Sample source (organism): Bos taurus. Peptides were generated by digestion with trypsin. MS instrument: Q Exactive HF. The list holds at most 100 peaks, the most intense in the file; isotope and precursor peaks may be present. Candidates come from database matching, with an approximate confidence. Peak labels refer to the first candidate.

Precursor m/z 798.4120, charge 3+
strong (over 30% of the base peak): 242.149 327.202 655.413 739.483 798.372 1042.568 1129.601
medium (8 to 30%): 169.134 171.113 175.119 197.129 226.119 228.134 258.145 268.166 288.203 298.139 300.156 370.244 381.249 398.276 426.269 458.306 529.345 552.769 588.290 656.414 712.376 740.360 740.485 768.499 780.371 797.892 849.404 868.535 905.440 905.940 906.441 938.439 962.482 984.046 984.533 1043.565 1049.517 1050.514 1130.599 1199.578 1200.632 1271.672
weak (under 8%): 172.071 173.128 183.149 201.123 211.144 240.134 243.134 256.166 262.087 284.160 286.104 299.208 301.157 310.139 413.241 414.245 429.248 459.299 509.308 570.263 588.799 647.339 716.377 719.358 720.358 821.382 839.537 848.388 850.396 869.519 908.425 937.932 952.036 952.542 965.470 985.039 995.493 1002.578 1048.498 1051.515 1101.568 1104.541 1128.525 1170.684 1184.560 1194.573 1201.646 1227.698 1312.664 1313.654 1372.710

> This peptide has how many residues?
Peptide length = 21 residues.

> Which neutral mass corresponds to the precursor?
From (m/z − 1.00728) × 3 we get 2392.214 Da.

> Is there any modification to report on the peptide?
Yes. Reportable: propionamide on C6 and propionamide on C13.

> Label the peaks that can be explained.
175.119 -> y1; 288.203 -> y2; 458.306 -> y4; 529.345 -> y5; 739.483 -> y7; 370.244 -> y7^2; 868.535 -> y8; 1042.568 -> y9; 1129.601 -> y10; 1200.632 -> y11; 1271.672 -> y12; 1372.710 -> y13; 242.149 -> b2; 647.339 -> b5; 821.382 -> b6; 908.425 -> b7; 1104.541 -> b9-H2O; 256.166 -> int LAA; 740.485 -> y7 isotope; 1043.565 -> y9 isotope; 1130.599 -> y10 isotope; 1201.646 -> y11 isotope

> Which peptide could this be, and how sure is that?
LQLEYC[+71.0371]SLTAASC[+71.0371]EPLAAVLR
ID confidence: 99%

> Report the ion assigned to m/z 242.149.
The ion b2 accounts for m/z 242.149: the first 2 residues (LQ), charge 1+.

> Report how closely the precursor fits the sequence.
The theoretical m/z is 798.4116, which gives an error of +0.5 ppm.